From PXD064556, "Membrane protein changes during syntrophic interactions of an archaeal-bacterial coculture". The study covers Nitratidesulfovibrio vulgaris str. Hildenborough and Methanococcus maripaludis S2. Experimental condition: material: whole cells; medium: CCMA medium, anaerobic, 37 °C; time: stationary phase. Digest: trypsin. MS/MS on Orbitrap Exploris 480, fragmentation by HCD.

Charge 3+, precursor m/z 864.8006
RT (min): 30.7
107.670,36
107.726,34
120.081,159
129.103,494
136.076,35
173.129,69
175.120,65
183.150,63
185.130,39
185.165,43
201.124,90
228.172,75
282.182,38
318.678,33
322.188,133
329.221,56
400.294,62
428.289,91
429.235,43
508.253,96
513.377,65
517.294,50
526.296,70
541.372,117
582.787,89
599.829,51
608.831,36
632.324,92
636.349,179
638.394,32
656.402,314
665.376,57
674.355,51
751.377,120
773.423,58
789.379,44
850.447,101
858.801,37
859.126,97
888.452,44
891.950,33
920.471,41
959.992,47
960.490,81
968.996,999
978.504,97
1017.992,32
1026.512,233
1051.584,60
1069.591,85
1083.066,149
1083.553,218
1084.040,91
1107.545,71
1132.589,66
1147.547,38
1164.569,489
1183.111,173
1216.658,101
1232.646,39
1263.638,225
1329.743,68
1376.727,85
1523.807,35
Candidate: KVTVLDPGGTTFLVGEQVDKGEFR
Est. probability: 99%
PTMs: none | Chemical formula: C116H186N30O37 | Monoisotopic mass: 2591.3595 Da | Precursor error: +7.9 ppm | Bond coverage: 20 of 23 | Protein match: DNA-directed RNA polymerase subunit beta' (rpoC, Q727C6) | Location: 1251-1274 | Species: Nitratidesulfovibrio vulgaris | Stretches of unproven order: G9-T11, G21-E22
Peak annotations: [(120.081, "imm. F"), (173.129, "internal VT-CO"), (175.120, "y1"), (201.124, "internal VT"), (228.172, "b2"), (318.678, "y5^2+"), (322.188, "y2"), (329.221, "b3"), (400.294, "a4"), (428.289, "b4"), (429.235, "internal TVLD"), (508.253, "y4"), (513.377, "a5"), (526.296, "b11-H2O^2+"), (541.372, "b5"), (582.787, "y10^2+"), (599.829, "b12-H2O^2+"), (608.831, "b12^2+"), (632.324, "y11^2+"), (636.349, "y5"), (638.394, "b6-H2O"), (656.402, "b6"), (665.376, "b13^2+"), (751.377, "y6"), (850.447, "y7"), (858.801, "precursor-H2O^3+"), (859.126, "precursor-NH3^3+"), (891.950, "y16^2+"), (920.471, "y17^2+"), (959.992, "y18-H2O^2+"), (960.490, "y8-H2O"), (968.996, "y18^2+"), (978.504, "y8"), (1017.992, "y19-NH3^2+"), (1026.512, "y19^2+"), (1051.584, "b11-H2O"), (1069.591, "b11"), (1107.545, "y9"), (1132.589, "y21^2+"), (1147.547, "y10-NH3"), (1164.569, "y10"), (1183.111, "y22^2+"), (1216.658, "b12"), (1232.646, "y23^2+"), (1263.638, "y11"), (1329.743, "b13"), (1376.727, "y12"), (1523.807, "y13")]